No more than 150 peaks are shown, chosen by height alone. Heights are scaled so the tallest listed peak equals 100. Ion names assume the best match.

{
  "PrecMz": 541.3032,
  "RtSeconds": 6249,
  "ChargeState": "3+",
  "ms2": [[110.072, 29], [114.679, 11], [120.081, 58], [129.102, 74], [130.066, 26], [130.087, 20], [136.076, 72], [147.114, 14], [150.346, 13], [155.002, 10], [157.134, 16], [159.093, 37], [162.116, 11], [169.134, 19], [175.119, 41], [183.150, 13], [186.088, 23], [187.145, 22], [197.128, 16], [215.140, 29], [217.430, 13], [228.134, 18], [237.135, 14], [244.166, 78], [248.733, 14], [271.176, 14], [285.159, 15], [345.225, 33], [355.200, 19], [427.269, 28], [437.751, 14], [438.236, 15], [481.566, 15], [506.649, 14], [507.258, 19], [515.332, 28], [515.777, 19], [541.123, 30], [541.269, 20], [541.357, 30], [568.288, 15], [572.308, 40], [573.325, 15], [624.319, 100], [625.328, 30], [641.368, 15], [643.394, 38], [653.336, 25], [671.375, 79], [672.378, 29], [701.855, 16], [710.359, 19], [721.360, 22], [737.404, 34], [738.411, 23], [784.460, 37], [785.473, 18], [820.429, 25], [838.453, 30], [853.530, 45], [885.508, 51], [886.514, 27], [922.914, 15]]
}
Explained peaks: 624.319 is b5 | 671.375 is y6 | 244.166 is y2 | 129.102 is y1-H2O | 885.508 is y8 | 572.308 is y5 | 784.460 is y7 | 159.093 is imm(W) | 737.404 is b6 | 838.453 is b7 | 625.328 is b5 iso1 | 672.378 is y6 iso1 | 886.514 is y8 iso1 | 738.411 is b6 iso1 | 130.087 is y1-NH3 | 355.200 is y3-H2O | 641.368 is y11²⁺ | 438.236 is b4 | 147.114 is y1
Proposed sequence: KDPPWITLVQAEPK
Conf.: 0.99
PTMs: none
Monoisotopic mass: 1620.8875 Da
Error: +0.1 ppm
Intensity explained: 43%
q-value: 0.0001
Taxon: Homo sapiens
Precursor neutral mass: 1620.888 Da
Order taken from the database: K1-P3, Q10-E12

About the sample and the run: The sample was taken from Homo sapiens. Doxycycline-induced BirA-Rho GTPase, 50 uM biotin 16 h, RIPA lysis, streptavidin pulldown, gel stacking band, trypsin digestion, nanoLC 3 h gradient, Orbitrap Fusion HCD, Mascot search. The peptides come from proteins digested with trypsin. Data acquired on Orbitrap Fusion.